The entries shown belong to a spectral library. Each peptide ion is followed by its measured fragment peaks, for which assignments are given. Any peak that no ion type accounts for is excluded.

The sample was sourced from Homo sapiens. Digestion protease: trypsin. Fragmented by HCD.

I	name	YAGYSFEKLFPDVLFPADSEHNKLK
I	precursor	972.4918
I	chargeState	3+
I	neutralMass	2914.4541
120.081=23 Imm-F / 129.102=23 y1-H2O /
136.076=18 Imm-Y / 147.113=8 y1 /
207.113=10 a2 / 213.087=10 internal-PD /
235.108=10 b2 / 242.187=8 y2-H2O /
292.129=10 b3 / 312.155=14 internal-PDV /
425.239=7 internal-PDVL / 560.790=5 y10-H2O++ /
569.796=74 y10++ / 643.331=29 y11++ /
709.836=10 b12++ / 759.370=21 b13++ /
815.915=9 b14++ / 970.492=6 y8 /
1041.530=9 y9 / 1059.516=10 b9 /
1138.584=100 y10 / 1206.582=23 b10 /
1231.151=6 y21++ / 1285.654=21 y11 /
1517.733=7 b13 / 1630.813=8 b14 /
1777.896=7 b15
Conf.: 0.99

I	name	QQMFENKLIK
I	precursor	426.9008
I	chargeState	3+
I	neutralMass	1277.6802
104.053=21 Imm-M / 120.081=100 Imm-F /
129.102=81 y1-H2O / 130.086=44 y1-NH3 /
147.113=59 y1 / 240.098=26 b2-NH3 /
260.198=15 y2 / 308.214=16 y5++ /
363.730=18 y6-H2O++ / 370.155=14 b3-H2O /
373.282=13 y3 / 420.898=39 p-H2O+++ /
446.270=47 y7++ / 501.249=15 b8-H2O++ /
511.787=22 y8++ / 517.224=12 b4-H2O /
615.420=19 y5 / 744.461=17 y6 /
891.523=14 y7
Conf.: 0.99

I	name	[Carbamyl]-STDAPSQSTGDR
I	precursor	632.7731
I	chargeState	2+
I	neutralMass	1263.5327
214.082=5 b2-H2O / 217.081=3 internal-TD /
288.118=5 internal-TDA / 329.108=14 b3-H2O /
347.119=19 b3 / 347.168=3 y3 /
418.156=5 b4 / 424.198=21 y8++ /
448.215=3 y4 / 459.716=5 y9++ /
535.246=9 y5 / 663.303=4 y6 /
750.334=10 y7 / 829.376=4 y8-H2O /
830.366=4 y8-NH3 / 847.387=100 y8 /
918.424=11 y9 / 1033.451=9 y10
Conf.: 0.99

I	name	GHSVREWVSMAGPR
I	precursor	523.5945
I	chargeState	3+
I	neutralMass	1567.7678
104.053=7 Imm-M / 110.071=16 Imm-H /
159.091=7 Imm-W / 167.092=22 a2 /
175.119=7 y1 / 195.087=37 b2 /
255.144=9 y2-NH3 / 312.166=8 y3-NH3 /
329.192=8 y3 / 400.229=19 y4 /
426.707=6 b7++ / 504.588=6 y13+++ /
517.592=5 p-H2O+++ / 531.269=13 y5 /
618.301=49 y6 / 644.333=14 y11++ /
678.845=6 y12-H2O++ / 687.849=100 y12++ /
717.366=9 y7 / 852.408=8 b7 /
903.447=6 y8 / 1032.488=6 y9
Conf.: 0.99